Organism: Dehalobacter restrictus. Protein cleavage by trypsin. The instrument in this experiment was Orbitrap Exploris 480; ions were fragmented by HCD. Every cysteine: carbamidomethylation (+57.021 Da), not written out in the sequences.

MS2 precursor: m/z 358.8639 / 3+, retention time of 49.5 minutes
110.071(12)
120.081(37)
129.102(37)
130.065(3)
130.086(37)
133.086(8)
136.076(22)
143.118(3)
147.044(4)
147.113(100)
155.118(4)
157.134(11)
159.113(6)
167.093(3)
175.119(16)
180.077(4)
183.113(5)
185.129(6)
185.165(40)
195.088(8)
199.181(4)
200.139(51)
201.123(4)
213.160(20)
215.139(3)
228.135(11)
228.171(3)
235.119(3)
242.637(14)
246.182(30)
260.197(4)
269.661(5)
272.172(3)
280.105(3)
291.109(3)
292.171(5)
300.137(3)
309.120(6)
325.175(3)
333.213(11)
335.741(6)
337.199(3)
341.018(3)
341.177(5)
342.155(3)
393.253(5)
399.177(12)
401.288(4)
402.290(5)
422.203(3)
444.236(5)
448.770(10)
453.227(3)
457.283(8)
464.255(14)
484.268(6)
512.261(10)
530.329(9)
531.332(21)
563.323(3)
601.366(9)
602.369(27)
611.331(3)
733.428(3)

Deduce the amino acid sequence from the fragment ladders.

The precursor at m/z 358.8639, charge 3+, has a neutral mass of 1073.570 Da.

The y ions, taken from the C-terminus, build up from water plus a proton (19.018):
y1 147.113: +128.095 = K
y2 246.182: +99.069 = V
y3 333.213: +87.031 = S
y4 464.255: +131.042 = M
y5 563.323: +99.068 = V
y7 733.428: +170.105 = possibly A + V, or G + L/I
Step from the final y ion to the whole peptide (MH+): 341.15 = an unread stretch

Beginning at a proton (1.007), read the b ions from the N-terminus:
b? 342.155: +341.148 = an unread stretch
b? 399.177: +57.022 = G
b? 512.261: +113.084 = L/I
b? 611.331: +99.070 = V

From these steps alone: <gap 341.148>GLVMSVK. L is written for L/I.

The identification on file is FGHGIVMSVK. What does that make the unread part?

- FGH: calculated 341.149, observed 341.148
The whole peptide comes to 1073.569 Da, against 1073.570 measured.

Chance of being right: 0.99
Assigned peaks:
110.07,Imm-H
120.08,Imm-F
129.10,y1-H2O
130.09,y1-NH3
147.11,y1
228.17,y2-H2O
246.18,y2
333.21,y3
342.16,b3
399.18,b4
464.26,y4
484.27,a5
512.26,b5
563.32,y5
611.33,b6
733.43,y7